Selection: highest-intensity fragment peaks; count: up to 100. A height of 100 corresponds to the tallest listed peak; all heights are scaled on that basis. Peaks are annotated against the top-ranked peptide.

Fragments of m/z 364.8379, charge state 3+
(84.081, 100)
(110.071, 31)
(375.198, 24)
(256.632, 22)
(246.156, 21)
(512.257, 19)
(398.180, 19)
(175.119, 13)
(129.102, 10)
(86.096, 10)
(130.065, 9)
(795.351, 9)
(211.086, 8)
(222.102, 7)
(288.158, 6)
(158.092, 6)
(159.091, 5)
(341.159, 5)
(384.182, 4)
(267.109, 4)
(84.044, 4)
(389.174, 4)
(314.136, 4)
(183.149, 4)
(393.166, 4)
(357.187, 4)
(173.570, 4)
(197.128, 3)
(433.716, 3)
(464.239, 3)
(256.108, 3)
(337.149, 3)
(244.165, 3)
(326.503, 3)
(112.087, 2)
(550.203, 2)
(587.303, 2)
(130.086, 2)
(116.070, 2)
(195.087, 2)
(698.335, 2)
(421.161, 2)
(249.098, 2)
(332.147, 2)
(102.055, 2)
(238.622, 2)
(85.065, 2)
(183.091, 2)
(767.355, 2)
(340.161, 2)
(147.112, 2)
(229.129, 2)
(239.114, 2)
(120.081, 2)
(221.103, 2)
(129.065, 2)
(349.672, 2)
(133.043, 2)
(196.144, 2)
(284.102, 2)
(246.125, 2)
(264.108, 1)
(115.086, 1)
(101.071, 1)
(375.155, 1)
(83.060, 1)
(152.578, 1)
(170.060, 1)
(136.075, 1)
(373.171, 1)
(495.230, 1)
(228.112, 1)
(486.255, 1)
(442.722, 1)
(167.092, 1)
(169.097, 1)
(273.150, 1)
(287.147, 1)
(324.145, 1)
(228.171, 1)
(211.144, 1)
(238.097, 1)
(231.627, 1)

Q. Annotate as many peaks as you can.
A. 84.044 (Imm-E-H2O), 84.081 (Imm-K-NH3), 102.055 (Imm-E), 110.071 (Imm-H), 112.087 (Imm-R-NH3), 158.092 (y1-NH3), 159.091 (Imm-W), 175.119 (y1), 211.144 (b2-NH3), 228.171 (b2), 229.129 (y2-NH3), 246.156 (y2), 256.632 (y4++), 341.159 (y5-NH3++), 349.672 (y5++), 357.187 (y3-H2O), 375.198 (y3), 384.182 (y6-H3PO4++), 433.716 (y7-H3PO4++), 495.230 (y4-NH3), 512.257 (y4), 698.335 (y5), 767.355 (y6-H3PO4)

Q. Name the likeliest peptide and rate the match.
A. KVS[+79.9663]WHEAR
ID confidence: 99%
Could also be: none in contention